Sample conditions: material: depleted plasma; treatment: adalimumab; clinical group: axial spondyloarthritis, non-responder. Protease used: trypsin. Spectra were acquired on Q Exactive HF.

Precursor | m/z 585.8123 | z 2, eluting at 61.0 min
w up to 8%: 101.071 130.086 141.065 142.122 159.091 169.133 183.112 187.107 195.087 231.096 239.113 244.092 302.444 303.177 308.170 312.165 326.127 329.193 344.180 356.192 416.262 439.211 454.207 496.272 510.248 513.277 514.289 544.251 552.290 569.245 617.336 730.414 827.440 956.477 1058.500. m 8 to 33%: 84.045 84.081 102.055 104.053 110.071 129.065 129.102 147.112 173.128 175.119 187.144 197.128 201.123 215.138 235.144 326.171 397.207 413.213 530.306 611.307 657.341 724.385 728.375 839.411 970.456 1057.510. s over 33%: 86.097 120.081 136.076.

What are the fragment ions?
{"y3": 356.192, "y4": 413.213, "y5": 544.251, "y6": 657.341, "y7": 728.375, "y8": 827.440, "y9": 956.477, "b2": 215.138, "b3": 344.180, "b5": 514.289, "y2-18": 201.123, "b2-18": 197.128, "b3-18": 326.171, "b5-18": 496.272, "a2": 187.144, "int GH": 195.087, "int TE": 231.096, "int GHL": 308.170, "int MGH": 326.127, "int LMGH": 439.211, "E-18 immonium": 84.045, "L/I immonium": 86.097, "E immonium": 102.055, "M immonium": 104.053, "H immonium": 110.071}

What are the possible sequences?
ITEVALMGHLS
Conf.: secure, 99%

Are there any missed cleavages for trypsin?
There are none.

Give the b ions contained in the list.
b2, b3 and b5.